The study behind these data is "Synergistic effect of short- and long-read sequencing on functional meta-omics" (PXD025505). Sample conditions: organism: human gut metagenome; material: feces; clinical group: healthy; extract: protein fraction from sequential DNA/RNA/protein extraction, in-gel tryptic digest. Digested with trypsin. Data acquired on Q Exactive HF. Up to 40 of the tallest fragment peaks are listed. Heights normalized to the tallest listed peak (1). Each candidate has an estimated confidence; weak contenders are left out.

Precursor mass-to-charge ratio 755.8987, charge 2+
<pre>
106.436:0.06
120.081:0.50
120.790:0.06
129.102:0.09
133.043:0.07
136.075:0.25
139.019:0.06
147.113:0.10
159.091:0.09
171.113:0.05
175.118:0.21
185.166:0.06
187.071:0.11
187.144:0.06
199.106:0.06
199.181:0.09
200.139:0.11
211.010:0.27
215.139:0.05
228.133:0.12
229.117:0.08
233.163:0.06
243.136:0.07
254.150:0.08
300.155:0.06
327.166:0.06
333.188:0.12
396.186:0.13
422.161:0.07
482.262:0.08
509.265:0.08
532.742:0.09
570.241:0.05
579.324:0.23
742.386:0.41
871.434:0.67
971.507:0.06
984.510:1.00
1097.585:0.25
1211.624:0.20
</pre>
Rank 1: EGLNILEYFVSAR
Certainty: firm, 99%
Mods: none
Precursor mass error: +0.1 ppm
Matched intensity: 68%
Neutral mass: 1509.783 Da
Order not shown by the fragments: E1-G2, F9-V10, S11-A12
Peak labels: y8 (984.510), y7 (871.434), imm(F) (120.081), y6 (742.386), imm(Y) (136.075), y9 (1097.585), y5 (579.324), y1 (175.118), b4-H2O (396.186), y3 (333.188), int. LN (228.133), b2 (187.071), int. LN-CO (200.139), b5-H2O (509.265), b3 (300.155), int. GL (171.113)